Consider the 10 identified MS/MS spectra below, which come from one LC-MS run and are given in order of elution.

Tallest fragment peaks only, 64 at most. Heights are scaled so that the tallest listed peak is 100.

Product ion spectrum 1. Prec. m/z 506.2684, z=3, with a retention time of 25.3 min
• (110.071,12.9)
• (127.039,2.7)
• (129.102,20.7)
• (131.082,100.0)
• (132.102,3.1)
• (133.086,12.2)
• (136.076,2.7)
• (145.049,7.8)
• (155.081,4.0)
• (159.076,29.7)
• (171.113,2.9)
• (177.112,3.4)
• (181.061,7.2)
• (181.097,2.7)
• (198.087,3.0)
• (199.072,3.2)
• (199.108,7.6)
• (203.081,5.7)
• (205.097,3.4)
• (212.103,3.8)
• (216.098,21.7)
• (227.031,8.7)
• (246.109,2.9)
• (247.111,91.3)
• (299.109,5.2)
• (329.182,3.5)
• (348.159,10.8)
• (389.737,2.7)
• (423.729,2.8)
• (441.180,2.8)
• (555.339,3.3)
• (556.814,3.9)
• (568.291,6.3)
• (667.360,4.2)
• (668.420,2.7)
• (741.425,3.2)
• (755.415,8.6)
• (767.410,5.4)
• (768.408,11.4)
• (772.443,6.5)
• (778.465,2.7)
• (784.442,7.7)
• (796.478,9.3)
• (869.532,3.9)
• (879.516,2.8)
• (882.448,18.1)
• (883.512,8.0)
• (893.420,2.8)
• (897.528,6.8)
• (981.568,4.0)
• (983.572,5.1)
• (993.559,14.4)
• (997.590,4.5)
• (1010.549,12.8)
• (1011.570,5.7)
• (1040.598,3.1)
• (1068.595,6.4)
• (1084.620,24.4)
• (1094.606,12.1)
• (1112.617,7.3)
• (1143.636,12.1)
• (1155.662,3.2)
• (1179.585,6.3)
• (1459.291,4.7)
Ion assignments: 216.098 = b2 +SQ, 329.182 = b3 +L, 755.415 = b7, 883.512 = b8 +K, 1011.570 = b9 +Q, 1112.617 = b10 +T, 556.814 = b10++, 159.076 = y2-H2O, 198.087 = b2-H2O, 199.072 = b2-NH3, 993.559 = b9-H2O, 1094.606 = b10-H2O, 983.572 = a9, 1084.620 = a10
Peptide candidates:
1) SQLARAQKQTPMAS, probability 0.90
Modifications: none; Molecular formula: C62H109N21O21S; Protein's organism: Homo sapiens

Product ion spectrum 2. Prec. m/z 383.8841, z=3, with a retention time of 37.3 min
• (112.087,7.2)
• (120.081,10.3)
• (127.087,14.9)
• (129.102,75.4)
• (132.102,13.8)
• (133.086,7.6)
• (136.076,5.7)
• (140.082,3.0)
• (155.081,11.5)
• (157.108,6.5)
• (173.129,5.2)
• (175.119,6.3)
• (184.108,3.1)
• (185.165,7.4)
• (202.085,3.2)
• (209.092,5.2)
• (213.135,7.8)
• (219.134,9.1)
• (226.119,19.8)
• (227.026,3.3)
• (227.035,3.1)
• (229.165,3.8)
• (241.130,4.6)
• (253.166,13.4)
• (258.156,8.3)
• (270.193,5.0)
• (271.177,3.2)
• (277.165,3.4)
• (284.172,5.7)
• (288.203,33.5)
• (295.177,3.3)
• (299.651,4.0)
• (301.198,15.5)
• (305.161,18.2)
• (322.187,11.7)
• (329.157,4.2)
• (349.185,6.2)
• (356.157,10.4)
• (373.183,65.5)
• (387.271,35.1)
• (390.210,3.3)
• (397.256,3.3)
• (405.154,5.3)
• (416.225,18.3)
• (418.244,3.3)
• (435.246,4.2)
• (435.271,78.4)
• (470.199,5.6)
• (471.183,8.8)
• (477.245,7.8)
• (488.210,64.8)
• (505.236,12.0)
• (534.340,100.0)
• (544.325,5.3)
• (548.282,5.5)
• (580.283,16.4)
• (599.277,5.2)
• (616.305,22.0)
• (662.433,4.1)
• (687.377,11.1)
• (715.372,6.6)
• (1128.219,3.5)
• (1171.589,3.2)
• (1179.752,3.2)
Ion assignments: 322.187 = y2 +RF, 435.271 = y3 +I, 534.340 = y4 +V, 662.433 = y5 +K, 258.156 = b2 +RT, 373.183 = b3 +D, 488.210 = b4 +D, 616.305 = b5 +K, 715.372 = b6 +V, 305.161 = y2-NH3, 418.244 = y3-NH3, 241.130 = b2-NH3, 356.157 = b3-NH3, 470.199 = b4-H2O, 471.183 = b4-NH3, 599.277 = b5-NH3, 299.651 = b5-H2O++, 349.185 = b6-H2O++, 687.377 = a6, 270.193 = int IR, 112.087 = immonium R-NH3, 120.081 = immonium F
Peptide candidates:
1) RTDDKVIRF, probability 0.99
Modifications: none; Molecular formula: C50H84N16O15; Protein's organism: Homo sapiens

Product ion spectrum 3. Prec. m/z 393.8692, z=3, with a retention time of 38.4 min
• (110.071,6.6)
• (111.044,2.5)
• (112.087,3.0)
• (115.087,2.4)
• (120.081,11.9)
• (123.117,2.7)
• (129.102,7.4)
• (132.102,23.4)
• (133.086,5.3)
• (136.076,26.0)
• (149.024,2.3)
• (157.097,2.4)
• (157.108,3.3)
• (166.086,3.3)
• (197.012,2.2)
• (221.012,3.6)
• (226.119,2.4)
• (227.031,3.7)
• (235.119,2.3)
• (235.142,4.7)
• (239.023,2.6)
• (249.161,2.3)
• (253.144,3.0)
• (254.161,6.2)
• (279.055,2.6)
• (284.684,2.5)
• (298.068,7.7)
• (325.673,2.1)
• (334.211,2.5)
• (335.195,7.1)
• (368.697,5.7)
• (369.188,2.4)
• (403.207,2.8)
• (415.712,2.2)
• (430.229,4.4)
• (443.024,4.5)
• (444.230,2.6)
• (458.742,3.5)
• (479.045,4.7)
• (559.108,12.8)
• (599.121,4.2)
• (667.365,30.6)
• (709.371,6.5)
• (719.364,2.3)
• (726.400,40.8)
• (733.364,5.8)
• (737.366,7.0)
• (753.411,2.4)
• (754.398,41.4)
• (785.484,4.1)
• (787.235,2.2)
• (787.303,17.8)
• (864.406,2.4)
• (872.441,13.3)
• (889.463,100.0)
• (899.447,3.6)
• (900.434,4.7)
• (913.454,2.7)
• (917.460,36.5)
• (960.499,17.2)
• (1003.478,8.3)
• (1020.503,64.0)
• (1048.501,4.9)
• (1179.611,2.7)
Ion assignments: 132.102 = y1 +L, 254.161 = b2 +RP, 667.365 = b5 +QER, 754.398 = b6 +S, 917.460 = b7 +Y, 1048.501 = b8 +M, 325.673 = b5-NH3++, 737.366 = b6-NH3, 368.697 = b6-H2O++, 369.188 = b6-NH3++, 899.447 = b7-H2O, 900.434 = b7-NH3, 726.400 = a6, 889.463 = a7, 1020.503 = a8, 112.087 = immonium R-NH3, 136.076 = immonium Y
Peptide candidates:
1) RPQERSYML, probability 0.99
Modifications: none; Molecular formula: C50H82N16O15S; Protein's organism: Homo sapiens

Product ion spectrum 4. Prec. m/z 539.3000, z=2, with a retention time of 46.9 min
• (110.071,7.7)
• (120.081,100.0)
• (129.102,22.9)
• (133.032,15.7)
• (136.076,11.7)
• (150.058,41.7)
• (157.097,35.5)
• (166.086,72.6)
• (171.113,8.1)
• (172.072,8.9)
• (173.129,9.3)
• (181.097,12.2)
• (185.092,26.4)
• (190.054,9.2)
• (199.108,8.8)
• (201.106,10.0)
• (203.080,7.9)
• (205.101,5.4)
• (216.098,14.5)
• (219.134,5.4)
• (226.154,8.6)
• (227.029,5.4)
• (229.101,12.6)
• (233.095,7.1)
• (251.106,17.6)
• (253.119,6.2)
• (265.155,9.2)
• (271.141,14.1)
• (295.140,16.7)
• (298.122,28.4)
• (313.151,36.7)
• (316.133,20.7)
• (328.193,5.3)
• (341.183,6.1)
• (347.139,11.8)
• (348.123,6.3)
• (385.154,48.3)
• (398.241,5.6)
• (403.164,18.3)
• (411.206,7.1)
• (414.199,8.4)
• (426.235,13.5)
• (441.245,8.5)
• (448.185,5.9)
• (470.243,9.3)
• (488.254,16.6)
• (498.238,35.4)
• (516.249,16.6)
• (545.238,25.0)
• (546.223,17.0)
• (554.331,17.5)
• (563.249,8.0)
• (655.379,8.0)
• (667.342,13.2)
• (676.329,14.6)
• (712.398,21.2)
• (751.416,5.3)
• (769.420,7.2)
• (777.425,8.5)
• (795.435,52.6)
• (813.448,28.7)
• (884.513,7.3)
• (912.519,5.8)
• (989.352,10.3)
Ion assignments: 166.086 = y1 +F, 265.155 = y2 +V, 226.154 = b2 +KP, 441.245 = b4 +SQ, 554.331 = b5 +I, 655.379 = b6 +T, 328.193 = b6++, 712.398 = b7 +G, 813.448 = b8 +T, 912.519 = b9 +V, 795.435 = b8-H2O, 295.140 = int PSQ-H2O, 313.151 = int PSQ, 426.235 = int PSQI, 120.081 = immonium F
Peptide candidates:
1) KPSQITGTVF, probability 0.99
Modifications: none; Molecular formula: C49H80N12O15; Protein's organism: Homo sapiens
Probably co-isolated: SPMSIPTNTM, 2+, precursor 539.75. Ions: 150.058 = y1, 185.092 = b2, 251.106 = y2, 316.133 = b3, 403.164 = b4, 516.249 = b5, 563.249 = y5, 676.329 = y6

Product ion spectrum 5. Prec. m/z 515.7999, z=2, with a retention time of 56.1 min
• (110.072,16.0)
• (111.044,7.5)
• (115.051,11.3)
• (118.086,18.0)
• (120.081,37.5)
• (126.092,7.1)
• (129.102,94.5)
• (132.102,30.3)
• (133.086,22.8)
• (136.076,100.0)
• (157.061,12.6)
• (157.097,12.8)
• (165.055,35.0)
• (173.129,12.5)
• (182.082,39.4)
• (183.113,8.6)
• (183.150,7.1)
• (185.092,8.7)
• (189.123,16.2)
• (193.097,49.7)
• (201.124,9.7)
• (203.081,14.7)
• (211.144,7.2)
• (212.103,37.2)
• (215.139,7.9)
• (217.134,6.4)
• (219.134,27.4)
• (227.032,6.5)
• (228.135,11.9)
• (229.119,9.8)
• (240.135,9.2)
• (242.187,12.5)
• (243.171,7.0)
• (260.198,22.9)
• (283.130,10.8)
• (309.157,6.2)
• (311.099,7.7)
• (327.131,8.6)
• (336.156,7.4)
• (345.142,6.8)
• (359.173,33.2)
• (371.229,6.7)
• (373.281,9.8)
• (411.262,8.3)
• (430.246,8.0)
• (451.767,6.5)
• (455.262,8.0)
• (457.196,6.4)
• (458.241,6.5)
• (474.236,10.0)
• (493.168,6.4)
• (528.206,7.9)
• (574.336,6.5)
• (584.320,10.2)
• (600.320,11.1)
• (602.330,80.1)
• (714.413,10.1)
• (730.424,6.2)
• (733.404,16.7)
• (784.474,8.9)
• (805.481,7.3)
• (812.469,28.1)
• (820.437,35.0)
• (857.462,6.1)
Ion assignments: 118.086 = y1 +V, 219.134 = y2 +T, 455.262 = b4, 228.135 = b4++, 602.330 = b5 +F, 812.469 = b7 +PL, 201.124 = y2-H2O, 411.262 = y4-H2O, 584.320 = b5-H2O, 574.336 = a5, 784.474 = a7, 474.236 = int PQTF, 120.081 = immonium F
Peptide candidates:
1) KPQTFPLTV, probability 0.98
Modifications: none; Molecular formula: C49H79N11O13

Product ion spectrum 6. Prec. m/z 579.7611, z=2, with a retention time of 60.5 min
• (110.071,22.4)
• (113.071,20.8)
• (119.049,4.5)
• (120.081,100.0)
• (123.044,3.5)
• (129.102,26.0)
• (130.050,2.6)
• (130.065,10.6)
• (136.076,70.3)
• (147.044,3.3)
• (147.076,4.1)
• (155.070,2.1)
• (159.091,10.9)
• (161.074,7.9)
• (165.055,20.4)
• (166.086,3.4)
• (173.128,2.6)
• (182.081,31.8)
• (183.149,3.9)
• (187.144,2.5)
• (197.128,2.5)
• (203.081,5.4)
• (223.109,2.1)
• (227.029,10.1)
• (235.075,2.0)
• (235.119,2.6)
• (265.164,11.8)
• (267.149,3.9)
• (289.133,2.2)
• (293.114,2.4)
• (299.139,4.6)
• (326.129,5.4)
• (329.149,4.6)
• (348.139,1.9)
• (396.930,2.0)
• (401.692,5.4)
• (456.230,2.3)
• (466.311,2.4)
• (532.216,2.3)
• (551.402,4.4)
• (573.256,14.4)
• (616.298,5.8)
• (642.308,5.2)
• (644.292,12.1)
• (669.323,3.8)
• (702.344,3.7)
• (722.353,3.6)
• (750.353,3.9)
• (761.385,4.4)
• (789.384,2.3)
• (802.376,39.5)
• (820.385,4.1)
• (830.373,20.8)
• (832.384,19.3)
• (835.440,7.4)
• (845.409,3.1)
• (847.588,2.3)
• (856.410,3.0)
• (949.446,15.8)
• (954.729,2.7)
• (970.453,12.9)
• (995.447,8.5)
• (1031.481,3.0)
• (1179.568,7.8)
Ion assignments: 182.081 = y1 +Y, 329.149 = y2 +F, 856.410 = y6, 970.453 = y7 +N, 573.256 = b5, 644.292 = b6 +A, 830.373 = b7 +W, 161.074 = a2, 616.298 = a6, 802.376 = a7, 456.230 = int NNRA, 120.081 = immonium F, 136.076 = immonium Y, 159.091 = immonium W
Peptide candidates:
1) GMNNRAWFY, probability 0.99
Modifications: none; Molecular formula: C53H71N15O13S; Protein's organism: Homo sapiens

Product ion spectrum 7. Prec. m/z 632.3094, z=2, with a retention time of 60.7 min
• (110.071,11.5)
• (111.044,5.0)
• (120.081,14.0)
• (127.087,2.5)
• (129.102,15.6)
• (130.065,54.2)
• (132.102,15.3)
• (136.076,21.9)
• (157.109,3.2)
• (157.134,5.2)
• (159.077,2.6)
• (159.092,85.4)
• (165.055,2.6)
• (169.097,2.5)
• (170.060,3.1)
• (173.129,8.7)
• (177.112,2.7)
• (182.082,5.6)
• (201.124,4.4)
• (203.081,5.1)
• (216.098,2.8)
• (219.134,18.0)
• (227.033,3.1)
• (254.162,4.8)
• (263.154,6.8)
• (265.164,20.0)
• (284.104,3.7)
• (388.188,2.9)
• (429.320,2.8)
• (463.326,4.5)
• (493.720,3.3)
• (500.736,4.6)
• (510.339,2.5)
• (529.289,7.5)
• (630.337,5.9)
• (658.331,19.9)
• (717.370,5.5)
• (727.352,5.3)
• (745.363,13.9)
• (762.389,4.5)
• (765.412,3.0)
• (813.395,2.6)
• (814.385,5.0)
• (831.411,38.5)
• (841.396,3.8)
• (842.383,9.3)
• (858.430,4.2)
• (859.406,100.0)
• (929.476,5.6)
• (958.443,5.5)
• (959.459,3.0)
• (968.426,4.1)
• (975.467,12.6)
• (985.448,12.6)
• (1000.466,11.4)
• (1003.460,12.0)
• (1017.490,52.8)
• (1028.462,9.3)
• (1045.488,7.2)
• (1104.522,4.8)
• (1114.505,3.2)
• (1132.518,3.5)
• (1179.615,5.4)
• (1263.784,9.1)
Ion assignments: 132.102 = y1 +L, 219.134 = y2 +S, 254.162 = b2 +RP, 529.289 = b5 +FGA, 658.331 = b6 +E, 745.363 = b7 +S, 859.406 = b8 +N, 1045.488 = b9 +W, 1132.518 = b10 +S, 201.124 = y2-H2O, 727.352 = b7-H2O, 841.396 = b8-H2O, 842.383 = b8-NH3, 1028.462 = b9-NH3, 1114.505 = b10-H2O, 630.337 = a6, 717.370 = a7, 831.411 = a8, 1017.490 = a9, 1104.522 = a10, 120.081 = immonium F, 159.092 = immonium W
Peptide candidates:
1) RPFGAESNWSL, probability 0.99
Modifications: none; Molecular formula: C57H82N16O17; Protein's organism: Homo sapiens

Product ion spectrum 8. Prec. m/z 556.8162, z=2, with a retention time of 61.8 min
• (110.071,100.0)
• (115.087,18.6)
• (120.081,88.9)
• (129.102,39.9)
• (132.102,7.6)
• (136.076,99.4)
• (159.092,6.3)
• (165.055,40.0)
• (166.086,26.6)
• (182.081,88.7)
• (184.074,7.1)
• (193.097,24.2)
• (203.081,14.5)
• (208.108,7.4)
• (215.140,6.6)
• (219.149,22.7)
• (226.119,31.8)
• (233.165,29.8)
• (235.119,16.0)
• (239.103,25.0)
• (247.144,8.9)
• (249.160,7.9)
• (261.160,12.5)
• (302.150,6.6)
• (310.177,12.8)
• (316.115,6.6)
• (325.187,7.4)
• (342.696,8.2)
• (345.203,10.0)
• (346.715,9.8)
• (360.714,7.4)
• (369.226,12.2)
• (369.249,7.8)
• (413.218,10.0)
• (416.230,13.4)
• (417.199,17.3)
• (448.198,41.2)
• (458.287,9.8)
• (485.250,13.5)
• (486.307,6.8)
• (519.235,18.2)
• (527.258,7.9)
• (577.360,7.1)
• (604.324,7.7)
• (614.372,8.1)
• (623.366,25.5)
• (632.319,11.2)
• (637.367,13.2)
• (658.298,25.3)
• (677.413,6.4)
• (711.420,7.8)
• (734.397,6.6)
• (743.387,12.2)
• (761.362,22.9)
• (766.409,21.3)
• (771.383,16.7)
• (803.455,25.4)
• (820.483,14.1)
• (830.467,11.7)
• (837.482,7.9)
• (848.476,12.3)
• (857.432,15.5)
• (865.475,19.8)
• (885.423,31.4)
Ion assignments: 166.086 = y1 +F, 235.119 = b2 +HP, 623.366 = b5 +KLF, 360.714 = b6++ +P, 848.476 = b7 +Q, 247.144 = y2-H2O, 345.203 = b3-H2O, 458.287 = b4-H2O, 830.467 = b7-H2O, 416.230 = b7-NH3++, 820.483 = a7, 325.187 = int PQV, 486.307 = int PKLF, 711.420 = int PKLFPQ, 110.071 = immonium H, 120.081 = immonium F
Peptide candidates:
1) HPKLFPQVF, probability 0.98
Modifications: none; Molecular formula: C56H81N13O11; Protein's organism: Homo sapiens

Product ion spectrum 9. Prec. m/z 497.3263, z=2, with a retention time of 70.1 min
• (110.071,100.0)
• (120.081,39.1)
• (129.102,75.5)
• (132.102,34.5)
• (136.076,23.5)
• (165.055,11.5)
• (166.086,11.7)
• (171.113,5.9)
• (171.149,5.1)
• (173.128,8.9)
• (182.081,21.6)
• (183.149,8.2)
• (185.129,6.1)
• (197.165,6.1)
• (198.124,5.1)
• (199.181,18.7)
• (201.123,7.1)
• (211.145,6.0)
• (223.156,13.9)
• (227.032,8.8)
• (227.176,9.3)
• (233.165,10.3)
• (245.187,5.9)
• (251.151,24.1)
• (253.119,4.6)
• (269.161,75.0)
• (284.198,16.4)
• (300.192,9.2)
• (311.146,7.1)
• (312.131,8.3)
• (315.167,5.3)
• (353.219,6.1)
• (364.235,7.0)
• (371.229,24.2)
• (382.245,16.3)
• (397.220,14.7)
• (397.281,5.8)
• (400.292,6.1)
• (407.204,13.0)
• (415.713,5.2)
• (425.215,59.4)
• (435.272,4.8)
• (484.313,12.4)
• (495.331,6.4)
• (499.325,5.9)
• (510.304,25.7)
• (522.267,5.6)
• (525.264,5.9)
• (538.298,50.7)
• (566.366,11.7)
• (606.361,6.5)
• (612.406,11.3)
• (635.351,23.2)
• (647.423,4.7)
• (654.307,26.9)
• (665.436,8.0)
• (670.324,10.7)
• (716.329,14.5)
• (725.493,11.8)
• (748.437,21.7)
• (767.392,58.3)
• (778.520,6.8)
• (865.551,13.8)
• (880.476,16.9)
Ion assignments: 132.102 = y1 +L, 269.161 = y2 +H, 382.245 = y3 +L, 495.331 = y4 +I, 566.366 = y5 +A, 665.436 = y6 +V, 778.520 = y7 +L, 865.551 = y8 +S, 499.325 = b5, 612.406 = b6 +I, 725.493 = b7 +L, 251.151 = y2-H2O, 364.235 = y3-H2O, 198.124 = b2-H2O, 284.198 = int LVA, 300.192 = int SLV, 371.229 = int SLVA, 397.281 = int LVAI, 435.272 = int AILH, 110.071 = immonium H
Peptide candidates:
1) KSLVAILHL, probability 0.99
Modifications: none; Molecular formula: C47H84N12O11; Protein's organism: Homo sapiens

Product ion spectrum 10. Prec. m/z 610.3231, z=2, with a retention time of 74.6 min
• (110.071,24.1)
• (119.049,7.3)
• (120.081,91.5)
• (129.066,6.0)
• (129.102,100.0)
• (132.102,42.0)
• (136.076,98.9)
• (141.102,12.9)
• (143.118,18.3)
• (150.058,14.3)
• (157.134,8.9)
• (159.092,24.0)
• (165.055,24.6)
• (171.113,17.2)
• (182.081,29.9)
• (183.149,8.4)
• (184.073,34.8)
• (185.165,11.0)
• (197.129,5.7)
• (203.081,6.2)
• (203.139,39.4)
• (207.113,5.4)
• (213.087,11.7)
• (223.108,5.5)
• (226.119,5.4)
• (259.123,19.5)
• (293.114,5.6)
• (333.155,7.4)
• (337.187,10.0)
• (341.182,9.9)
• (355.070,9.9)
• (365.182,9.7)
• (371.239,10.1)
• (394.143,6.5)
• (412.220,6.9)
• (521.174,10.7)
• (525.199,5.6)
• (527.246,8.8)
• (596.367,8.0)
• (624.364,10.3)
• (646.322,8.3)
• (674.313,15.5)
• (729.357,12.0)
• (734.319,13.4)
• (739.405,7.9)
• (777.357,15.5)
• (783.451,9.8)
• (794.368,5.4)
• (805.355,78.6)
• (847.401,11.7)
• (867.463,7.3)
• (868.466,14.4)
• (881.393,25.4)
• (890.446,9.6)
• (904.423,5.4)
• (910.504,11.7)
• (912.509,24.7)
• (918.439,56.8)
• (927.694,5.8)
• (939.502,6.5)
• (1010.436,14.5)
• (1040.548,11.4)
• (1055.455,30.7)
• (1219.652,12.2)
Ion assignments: 132.102 = y1 +L, 203.139 = y2 +A, 412.220 = b4, 527.246 = b5 +D, 674.313 = b6 +F, 805.355 = b7 +M, 918.439 = b8 +I, 141.102 = a2, 646.322 = a6, 777.357 = a7, 890.446 = a8, 341.182 = int PDK, 394.143 = int DFM, 734.319 = int PDKDFM, 120.081 = immonium F
Peptide candidates:
1) APDKDFMIVAL, probability 0.99
Modifications: none; Molecular formula: C56H90N12O16S

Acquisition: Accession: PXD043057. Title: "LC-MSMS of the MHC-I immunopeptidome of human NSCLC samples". Derived from Homo sapiens. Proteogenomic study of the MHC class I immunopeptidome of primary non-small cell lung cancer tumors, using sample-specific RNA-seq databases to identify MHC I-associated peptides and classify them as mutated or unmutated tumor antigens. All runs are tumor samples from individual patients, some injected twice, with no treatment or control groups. Sample details: material: lung tumor tissue; clinical group: non-small cell lung carcinoma; extract: MHC class I immunoprecipitation (W6/32), eluted peptides. A protease was not used on the sample before the peptides were measured. Which instrument? orbitrap.